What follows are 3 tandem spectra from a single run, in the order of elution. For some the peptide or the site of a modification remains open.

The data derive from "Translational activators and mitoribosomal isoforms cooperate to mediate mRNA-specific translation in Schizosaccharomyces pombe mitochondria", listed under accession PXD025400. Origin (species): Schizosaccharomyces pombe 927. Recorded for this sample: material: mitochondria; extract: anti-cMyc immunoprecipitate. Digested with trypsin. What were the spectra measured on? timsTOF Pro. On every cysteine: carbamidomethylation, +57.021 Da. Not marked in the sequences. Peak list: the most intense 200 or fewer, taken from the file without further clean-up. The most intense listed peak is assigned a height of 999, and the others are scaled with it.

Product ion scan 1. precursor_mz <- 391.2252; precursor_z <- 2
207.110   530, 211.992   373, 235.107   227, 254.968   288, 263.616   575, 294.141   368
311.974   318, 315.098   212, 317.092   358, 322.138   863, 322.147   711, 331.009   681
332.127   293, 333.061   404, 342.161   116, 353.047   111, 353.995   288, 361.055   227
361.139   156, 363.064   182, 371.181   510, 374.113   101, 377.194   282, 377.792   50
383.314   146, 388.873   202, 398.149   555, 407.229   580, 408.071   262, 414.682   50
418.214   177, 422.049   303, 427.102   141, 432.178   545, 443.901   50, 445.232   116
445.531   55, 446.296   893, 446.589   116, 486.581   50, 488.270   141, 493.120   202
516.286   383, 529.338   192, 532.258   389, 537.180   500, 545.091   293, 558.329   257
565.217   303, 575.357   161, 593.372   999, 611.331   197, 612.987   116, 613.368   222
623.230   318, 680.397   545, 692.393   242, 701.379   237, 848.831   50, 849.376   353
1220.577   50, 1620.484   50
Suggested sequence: TSFSIVK
Estimated probability: 70%
Other possibilities: something else, 30%
Neutral mass: 780.436 Da
Annotated peaks: 446.30 y4; 575.36 y5-18; 593.37 y5; 680.40 y6

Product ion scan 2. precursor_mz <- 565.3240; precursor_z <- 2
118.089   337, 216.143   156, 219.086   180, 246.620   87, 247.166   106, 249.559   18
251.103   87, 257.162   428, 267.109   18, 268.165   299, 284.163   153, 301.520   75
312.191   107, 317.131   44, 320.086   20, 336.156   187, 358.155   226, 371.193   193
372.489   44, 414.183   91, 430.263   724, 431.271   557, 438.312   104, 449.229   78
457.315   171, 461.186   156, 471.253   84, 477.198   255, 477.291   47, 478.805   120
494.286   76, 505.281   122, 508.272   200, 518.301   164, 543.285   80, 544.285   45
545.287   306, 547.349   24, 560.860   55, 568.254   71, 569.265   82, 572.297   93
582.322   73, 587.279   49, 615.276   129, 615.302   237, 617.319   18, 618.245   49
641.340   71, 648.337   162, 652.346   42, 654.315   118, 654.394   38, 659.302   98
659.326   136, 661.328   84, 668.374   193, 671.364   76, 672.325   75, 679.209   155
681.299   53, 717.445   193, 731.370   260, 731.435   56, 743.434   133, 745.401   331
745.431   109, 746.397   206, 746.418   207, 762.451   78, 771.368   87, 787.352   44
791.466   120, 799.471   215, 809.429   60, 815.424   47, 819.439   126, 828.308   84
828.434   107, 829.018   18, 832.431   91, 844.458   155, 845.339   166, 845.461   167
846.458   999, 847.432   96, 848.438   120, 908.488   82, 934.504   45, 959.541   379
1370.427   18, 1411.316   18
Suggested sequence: no reliable match
Neutral mass: 1128.633 Da

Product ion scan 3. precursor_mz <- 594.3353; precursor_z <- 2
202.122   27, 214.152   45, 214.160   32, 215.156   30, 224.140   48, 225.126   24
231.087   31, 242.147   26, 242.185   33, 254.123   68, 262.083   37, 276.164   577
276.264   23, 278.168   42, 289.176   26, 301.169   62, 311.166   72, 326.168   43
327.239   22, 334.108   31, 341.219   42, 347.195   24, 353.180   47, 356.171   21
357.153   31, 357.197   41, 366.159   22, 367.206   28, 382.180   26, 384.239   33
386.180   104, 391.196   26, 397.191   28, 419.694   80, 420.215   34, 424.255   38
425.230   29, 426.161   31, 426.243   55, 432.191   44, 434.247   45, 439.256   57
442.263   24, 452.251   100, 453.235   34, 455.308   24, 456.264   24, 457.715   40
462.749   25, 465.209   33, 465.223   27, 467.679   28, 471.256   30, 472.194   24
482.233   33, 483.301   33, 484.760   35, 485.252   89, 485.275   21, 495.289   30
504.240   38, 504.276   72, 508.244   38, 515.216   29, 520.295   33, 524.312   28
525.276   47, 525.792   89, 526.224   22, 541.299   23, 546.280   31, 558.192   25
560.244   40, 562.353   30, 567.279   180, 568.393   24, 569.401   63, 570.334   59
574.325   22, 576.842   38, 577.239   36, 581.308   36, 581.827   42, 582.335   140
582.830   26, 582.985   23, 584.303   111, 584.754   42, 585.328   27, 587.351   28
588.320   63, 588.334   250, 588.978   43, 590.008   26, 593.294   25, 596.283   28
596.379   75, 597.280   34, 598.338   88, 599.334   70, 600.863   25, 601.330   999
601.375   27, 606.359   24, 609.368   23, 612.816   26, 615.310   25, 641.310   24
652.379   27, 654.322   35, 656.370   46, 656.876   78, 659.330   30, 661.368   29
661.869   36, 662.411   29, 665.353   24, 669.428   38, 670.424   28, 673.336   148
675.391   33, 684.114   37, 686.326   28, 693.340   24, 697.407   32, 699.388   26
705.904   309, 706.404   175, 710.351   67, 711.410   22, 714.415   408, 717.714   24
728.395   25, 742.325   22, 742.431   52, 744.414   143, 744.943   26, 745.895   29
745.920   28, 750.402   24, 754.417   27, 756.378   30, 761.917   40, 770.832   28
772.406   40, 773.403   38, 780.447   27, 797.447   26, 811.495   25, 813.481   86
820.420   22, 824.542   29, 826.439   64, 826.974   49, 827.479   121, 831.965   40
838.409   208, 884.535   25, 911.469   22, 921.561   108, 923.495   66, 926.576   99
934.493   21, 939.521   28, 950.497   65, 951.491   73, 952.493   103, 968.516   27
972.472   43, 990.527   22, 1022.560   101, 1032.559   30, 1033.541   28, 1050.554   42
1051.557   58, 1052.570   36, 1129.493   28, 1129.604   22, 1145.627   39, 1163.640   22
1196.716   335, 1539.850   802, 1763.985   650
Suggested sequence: unidentified
Neutral mass: 1186.656 Da